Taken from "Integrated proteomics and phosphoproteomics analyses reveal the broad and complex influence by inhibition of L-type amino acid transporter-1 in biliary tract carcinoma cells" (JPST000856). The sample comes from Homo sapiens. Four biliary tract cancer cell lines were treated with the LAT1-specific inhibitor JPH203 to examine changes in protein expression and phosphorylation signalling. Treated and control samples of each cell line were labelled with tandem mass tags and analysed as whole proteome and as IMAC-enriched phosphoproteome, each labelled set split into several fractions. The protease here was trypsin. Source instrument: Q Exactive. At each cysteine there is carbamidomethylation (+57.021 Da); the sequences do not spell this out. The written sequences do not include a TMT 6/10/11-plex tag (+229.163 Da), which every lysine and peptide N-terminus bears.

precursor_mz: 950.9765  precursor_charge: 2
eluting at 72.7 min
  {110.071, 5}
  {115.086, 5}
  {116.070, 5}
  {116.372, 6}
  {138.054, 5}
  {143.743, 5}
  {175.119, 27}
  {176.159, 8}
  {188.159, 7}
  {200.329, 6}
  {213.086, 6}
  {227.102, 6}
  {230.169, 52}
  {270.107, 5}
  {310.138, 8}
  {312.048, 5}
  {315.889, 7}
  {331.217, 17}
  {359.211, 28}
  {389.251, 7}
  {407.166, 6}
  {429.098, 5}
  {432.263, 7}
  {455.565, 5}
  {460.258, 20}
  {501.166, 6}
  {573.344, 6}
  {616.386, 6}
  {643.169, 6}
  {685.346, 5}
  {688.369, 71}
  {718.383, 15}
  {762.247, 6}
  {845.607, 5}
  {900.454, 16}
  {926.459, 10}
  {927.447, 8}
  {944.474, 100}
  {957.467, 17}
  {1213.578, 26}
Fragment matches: y1 = 175.119, int(DP) = 213.086, int(PE) = 227.102, intact tag = 230.169, int(DPG) = 270.107, a1 = 331.217, b1 = 359.211, y3 = 389.251, a2 = 432.263, b2 = 460.258, b3 = 573.344, b4 = 688.369, y6 = 718.383, y8-H2O = 926.459, y8-NH3 = 927.447, y8 = 944.474, b7 = 957.467, y11 = 1213.578
Ranking:
#1 ETLDPGDPETNNTIR, 99%
PTMs: only the fixed ones | Chemical formula: C76[13C]4H130N21[15N]O31 | Calculated mass: 1899.9377 Da | Precursor error: +0.4 ppm | Matched intensity: 76% | Backbone bonds with an ion: 8 of 14 | Source protein: Pre-mRNA-processing factor 39 (PRPF39, Q86UA1) | Residues: 175-189 | Taxon: Homo sapiens